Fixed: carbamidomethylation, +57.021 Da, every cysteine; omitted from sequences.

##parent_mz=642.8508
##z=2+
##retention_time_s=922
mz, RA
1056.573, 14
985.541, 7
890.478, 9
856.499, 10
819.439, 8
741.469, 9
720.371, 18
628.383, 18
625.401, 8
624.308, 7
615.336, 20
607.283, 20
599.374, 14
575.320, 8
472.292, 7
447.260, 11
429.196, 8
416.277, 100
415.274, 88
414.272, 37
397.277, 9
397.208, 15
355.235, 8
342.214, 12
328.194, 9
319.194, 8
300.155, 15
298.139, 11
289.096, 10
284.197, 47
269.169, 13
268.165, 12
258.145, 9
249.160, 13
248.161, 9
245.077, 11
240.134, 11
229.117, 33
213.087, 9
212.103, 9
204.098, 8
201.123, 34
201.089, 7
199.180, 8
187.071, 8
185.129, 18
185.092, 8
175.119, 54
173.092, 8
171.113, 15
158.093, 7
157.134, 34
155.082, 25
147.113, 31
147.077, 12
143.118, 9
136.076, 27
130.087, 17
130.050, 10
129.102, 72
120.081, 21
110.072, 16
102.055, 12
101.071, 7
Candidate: ALDELKPEIEK, fairly high, 90%
Modifications: none | Mass error: -8.0 ppm | Intensity explained: 20% | Cleavages seen: 5 of 10 | Source protein: Exosome complex protein LRP1 (LRP1, P38801) | Location: 17-27 | Protein's organism: Saccharomyces cerevisiae | Measured neutral mass: 1283.687 Da | Stretches of unproven order: A1-L2, L5-K6, P7-E10
What each peak is: [(147.113, "y(1)"), (615.336, "y(5)"), (185.129, "b(2)"), (300.155, "b(3)"), (429.196, "b(4)"), (129.102, "y(1)-H2O"), (130.087, "y(1)-NH3"), (258.145, "y(2)-H2O"), (157.134, "a(2)"), (102.055, "imm(E)")]

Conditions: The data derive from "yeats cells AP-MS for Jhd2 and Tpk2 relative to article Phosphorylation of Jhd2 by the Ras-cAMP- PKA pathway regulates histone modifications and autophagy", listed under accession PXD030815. Sample from Saccharomyces cerevisiae. Recorded for this sample: material: affinity-purified protein complexes from cell lysate; medium: YPD rich medium; time: grown to OD600 1.0; extract: anti-FLAG or IgG bead affinity purification, on-bead trypsin digest. The proteins were cleaved with trypsin. How were the spectra acquired? On Q Exactive HF, using HCD.